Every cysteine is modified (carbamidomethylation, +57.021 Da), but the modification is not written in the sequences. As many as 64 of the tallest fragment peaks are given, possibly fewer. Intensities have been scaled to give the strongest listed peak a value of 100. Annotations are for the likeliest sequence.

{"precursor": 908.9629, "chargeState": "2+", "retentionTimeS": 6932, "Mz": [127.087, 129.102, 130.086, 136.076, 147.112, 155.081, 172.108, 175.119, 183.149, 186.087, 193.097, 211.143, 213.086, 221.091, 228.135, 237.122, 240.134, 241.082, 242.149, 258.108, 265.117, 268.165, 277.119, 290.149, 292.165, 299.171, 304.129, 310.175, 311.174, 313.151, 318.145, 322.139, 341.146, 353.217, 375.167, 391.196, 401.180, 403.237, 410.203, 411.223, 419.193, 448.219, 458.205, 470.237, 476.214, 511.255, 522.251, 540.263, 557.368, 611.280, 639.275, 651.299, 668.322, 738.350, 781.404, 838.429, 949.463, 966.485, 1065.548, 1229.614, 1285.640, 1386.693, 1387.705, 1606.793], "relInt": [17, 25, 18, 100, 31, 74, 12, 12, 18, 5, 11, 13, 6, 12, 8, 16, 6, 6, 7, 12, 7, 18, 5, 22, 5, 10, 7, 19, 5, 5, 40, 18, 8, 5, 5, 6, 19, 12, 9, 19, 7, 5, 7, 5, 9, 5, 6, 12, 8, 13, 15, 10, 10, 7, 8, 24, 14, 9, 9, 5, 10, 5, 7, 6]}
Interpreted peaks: {"y1": 147.112, "y2": 310.175, "y3": 411.223, "y4": 540.263, "y5": 668.322, "y6": 781.404, "y7": 838.429, "y8": 966.485, "y9": 1065.548, "y11": 1285.640, "y12": 1386.693, "b2": 211.143, "b3": 268.165, "y1-H2O": 129.102, "y1-NH3": 130.086, "y2-H2O": 292.165, "y4-H2O": 522.251, "y5-NH3": 651.299, "y8-NH3": 949.463, "a2": 183.149, "internal-PG-CO": 127.087, "internal-PG": 155.081, "internal-QG": 186.087, "internal-GY-CO": 193.097, "internal-GY": 221.091, "internal-VQ": 228.135, "internal-YT-CO": 237.122, "internal-LQ": 242.149, "internal-QE": 258.108, "internal-YT": 265.117, "internal-QGL": 299.171, "internal-GYT-H2O": 304.129, "internal-PGY": 318.145, "internal-GYT": 322.139, "internal-YVQ": 391.196, "internal-PGYT": 419.193, "internal-GYVQ": 448.219, "internal-PGYTG": 476.214, "internal-PGYTGY": 639.275, "immonium Y": 136.076, "y12 iso1": 1387.705}
Likeliest peptide: IPGYTGYVQGLQETYK, almost certain, 99%
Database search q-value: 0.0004; From protein: EF-hand domain-containing protein (CHLRE_10g466650v5, A8I1S7); Position in protein: 17-32; Protein's organism: Chlamydomonas reinhardtii; Precursor neutral mass: 1815.911 Da; Order not fixed by the main ion series: I1-P2, G6-Y7

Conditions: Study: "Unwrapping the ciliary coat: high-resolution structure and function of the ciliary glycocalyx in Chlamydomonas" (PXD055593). The sample was sourced from Chlamydomonas reinhardtii. Conditions of this sample: strain: M32; genotype: wild type; material: isolated cilia. Digested with trypsin. These are HCD spectra acquired on Q Exactive HF.